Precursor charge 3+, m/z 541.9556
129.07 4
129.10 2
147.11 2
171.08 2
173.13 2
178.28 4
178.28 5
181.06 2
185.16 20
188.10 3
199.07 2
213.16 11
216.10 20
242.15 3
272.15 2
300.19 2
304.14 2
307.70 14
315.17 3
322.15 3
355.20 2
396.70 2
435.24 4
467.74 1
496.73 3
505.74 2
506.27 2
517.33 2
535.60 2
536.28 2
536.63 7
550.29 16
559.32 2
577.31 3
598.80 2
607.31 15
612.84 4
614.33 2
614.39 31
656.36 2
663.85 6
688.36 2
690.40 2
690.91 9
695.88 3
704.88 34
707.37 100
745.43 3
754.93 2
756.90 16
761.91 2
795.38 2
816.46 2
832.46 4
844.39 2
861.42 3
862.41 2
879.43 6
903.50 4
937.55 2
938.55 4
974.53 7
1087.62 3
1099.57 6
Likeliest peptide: TNPSHIAASMPGTVIK 0.99
Elemental formula: C70H118N20O22S; Monoisotopic mass: 1622.8450 Da; Error: -0.0 ppm; Cleavages seen: 12 of 15; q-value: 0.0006; Observed mass: 1622.845 Da
Peak assignments:
y1 147.11
y5 517.33
y6 614.39
y6^2+ 307.70
y7 745.43
y8 832.46
y9 903.50
y10 974.53
y11 1087.62
y12^2+ 612.84
y13^2+ 656.36
y14^2+ 704.88
y15^2+ 761.91
b2 216.10
b8^2+ 396.70
b9 879.43
b10^2+ 505.74
y1-H2O 129.10
y14-H2O^2+ 695.88
b2-NH3 199.07
b9-H2O 861.42
b9-NH3 862.41
b10-H2O^2+ 496.73
a2 188.10
prec-NH3^3+ 536.28
PSH-H2O internal 304.14
PSH internal 322.15
PGTV internal 355.20
PSHI internal 435.24
PSHIA internal 506.27
PSHIAA internal 577.31

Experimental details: The sample is from Bacillus subtilis subsp. subtilis str. 168. The sample: strain: 168; material: cells, soluble proteome; treatment: in-cell crosslinking with DSSO; extract: crosslinked peptides enriched by cation exchange and size exclusion chromatography. The enzyme used for digestion was trypsin. Run on Orbitrap Fusion Lumos.